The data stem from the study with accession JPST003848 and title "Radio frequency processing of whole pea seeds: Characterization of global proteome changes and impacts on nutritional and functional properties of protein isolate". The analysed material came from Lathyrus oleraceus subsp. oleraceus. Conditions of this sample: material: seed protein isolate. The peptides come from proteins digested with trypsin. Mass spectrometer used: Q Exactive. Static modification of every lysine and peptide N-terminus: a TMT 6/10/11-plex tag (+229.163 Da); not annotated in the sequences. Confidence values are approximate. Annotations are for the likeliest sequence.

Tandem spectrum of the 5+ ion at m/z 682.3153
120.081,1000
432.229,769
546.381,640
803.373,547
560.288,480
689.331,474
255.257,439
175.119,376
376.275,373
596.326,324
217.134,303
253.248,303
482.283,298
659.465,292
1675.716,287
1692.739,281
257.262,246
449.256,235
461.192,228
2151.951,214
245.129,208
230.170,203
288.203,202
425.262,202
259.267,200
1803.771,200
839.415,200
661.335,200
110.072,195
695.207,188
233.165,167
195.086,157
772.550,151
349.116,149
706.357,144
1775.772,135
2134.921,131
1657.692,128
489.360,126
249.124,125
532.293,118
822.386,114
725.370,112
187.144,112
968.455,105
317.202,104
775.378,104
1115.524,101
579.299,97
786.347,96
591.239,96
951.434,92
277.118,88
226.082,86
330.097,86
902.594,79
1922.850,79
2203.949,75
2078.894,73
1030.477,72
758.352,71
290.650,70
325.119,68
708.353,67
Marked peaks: y1 = 175.119, y2 = 288.203, y3 = 425.262, y4 = 482.283, y5 = 596.326, y6 = 725.370, y7 = 839.415, y8 = 968.455, y9 = 1115.524, b1 = 317.202, b2 = 432.229, b3 = 560.288, b4 = 689.331, b5 = 803.373, b12 = 1675.716, b13 = 1803.771, b15 = 2078.894, y5-NH3 = 579.299, y7-NH3 = 822.386, y8-NH3 = 951.434, b5-NH3 = 786.347, b7-NH3 = 1030.477, b12-H2O = 1657.692, a3 = 532.293, a4 = 661.335, a5 = 775.378, a13 = 1775.772, internal-GH = 195.086, internal-PF-CO = 217.134, internal-PF = 245.129, internal-FE-CO = 249.124, internal-FE = 277.118, imm. H = 110.072, imm. F = 120.081, cleaved tag = 230.170
Peptide call: SDQENPFIFESNQFQTLFENENGHIR with a calcium ion in place of two protons (+37.947 Da); the site is not settled (prob. 0.90)